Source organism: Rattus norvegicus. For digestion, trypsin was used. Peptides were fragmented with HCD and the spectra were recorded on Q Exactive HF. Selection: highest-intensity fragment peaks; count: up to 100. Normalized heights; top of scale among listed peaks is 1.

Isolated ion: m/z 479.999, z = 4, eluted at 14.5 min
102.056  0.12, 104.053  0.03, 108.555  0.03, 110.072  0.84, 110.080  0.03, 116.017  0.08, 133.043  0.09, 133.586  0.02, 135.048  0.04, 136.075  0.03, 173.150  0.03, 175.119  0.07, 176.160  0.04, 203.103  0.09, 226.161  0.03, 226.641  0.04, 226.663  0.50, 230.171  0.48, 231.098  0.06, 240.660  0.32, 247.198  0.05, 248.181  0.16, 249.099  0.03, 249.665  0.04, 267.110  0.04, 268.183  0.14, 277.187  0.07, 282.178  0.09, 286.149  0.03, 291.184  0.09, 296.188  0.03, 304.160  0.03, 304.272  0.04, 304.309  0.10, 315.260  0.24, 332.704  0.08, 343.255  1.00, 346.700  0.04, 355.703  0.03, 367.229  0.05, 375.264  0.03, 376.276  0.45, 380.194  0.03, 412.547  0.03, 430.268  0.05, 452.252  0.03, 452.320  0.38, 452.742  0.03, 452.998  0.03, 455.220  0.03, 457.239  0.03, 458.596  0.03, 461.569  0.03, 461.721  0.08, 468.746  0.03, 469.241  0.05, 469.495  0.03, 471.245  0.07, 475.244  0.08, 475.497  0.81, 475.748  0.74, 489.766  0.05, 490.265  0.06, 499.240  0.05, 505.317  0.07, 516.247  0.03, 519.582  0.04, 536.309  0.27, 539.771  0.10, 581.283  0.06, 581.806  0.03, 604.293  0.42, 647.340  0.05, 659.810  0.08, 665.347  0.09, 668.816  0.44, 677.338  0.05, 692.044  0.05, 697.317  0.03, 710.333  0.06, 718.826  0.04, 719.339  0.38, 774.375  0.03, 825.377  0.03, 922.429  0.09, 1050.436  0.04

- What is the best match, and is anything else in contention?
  {"[TMT6plex]-IHTEERPC[Carbamidomethyl]EC[Carbamidomethyl]K[TMT6plex]": 0.99}

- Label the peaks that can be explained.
  376.276 -> y1 +K[TMT6plex], 536.309 -> y2 +C[Carbamidomethyl], 665.347 -> y3 +E, 825.377 -> y4 +C[Carbamidomethyl], 922.429 -> y5 +P, 461.721 -> y5++, 539.771 -> y6++ +R, 604.293 -> y7++ +E, 668.816 -> y8++ +E, 719.339 -> y9++ +T, 343.255 -> b1 +[TMT6plex]-I, 240.660 -> b2++ +H, 291.184 -> b3++ +T, 355.703 -> b4++ +E, 647.340 -> y3-H2O, 659.810 -> y8-H2O++, 710.333 -> y9-H2O++, 282.178 -> b3-H2O++, 346.700 -> b4-H2O++, 489.766 -> b6-NH3++, 315.260 -> a1, 452.320 -> a2, 475.497 -> prec-H2O++++, 475.748 -> prec-NH3++++, 203.103 -> internal-TE-CO, 231.098 -> internal-TE, 286.149 -> internal-ER, 102.056 -> immonium E, 110.072 -> immonium H, 133.043 -> immonium C(cam), 230.171 -> cleaved tag, 490.265 -> b6-NH3++ isotope